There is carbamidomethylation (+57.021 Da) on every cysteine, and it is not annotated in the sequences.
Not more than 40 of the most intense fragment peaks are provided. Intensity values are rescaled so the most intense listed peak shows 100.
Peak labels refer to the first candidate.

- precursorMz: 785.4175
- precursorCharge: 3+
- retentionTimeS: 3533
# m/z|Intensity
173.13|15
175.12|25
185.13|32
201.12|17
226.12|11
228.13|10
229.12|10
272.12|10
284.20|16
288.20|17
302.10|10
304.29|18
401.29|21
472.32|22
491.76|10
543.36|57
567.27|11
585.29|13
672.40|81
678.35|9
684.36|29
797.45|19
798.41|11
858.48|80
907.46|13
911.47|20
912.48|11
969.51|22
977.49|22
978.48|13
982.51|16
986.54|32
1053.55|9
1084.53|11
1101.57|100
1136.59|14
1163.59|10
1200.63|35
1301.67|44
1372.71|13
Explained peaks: 175.12 y1+ +R; 288.20 y2+ +L; 401.29 y3+ +L; 472.32 y4+ +A; 543.36 y5+ +A; 672.40 y6+ +E; 858.48 y7+ +W; 986.54 y8+ +Q; 1101.57 y9+ +D; 1200.63 y10+ +V; 1301.67 y11+ +T; 1372.71 y12+ +A; 185.13 b2+ +LA; 284.20 b3+ +V; 585.29 b6+ +EGD; 684.36 b7+ +V; 797.45 b8+ +L; 982.51 b10+ +NA; 1053.55 b11+ +A; 969.51 y8-NH3+; 1084.53 y9-NH3+; 678.35 y12-NH3++; 567.27 b6-H2O+; 1136.59 b12-H2O+; 173.13 int TV-CO; 201.12 int TV; 228.13 int LN; 229.12 int VE; 272.12 int GDV; 302.10 int EGD
Putative peptide: LAVEGDVLNAATVDQWEAALLR
How sure: 99%
Modifications: none; Chemical formula: C104H168N28O34; Precursor mass error: +1.2 ppm; Matched intensity: 85%; Bonds covered: 17 of 21; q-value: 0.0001; Taxon: Toxoplasma gondii; Neutral mass: 2353.231 Da; Residues the ladder does not order: L1-A2, E4-D6, N9-A10

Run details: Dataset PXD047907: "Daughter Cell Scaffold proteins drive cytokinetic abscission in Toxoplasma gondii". In terms of species, the sample is from Toxoplasma gondii GT1. The study characterises Daughter Cell Scaffold proteins (DCS1, DCS2, PP2A-B2/DCS3) needed for cytokinetic abscission in Toxoplasma gondii tachyzoites. HA-tagged auxin-degradable strains and the parental Tir1 strain were used in anti-HA co-immunoprecipitations, with input and bound fractions analysed by mass spectrometry to find interacting partners. Experimental condition: material: tachyzoites. The proteins had been digested by trypsin. Recorded on Q Exactive.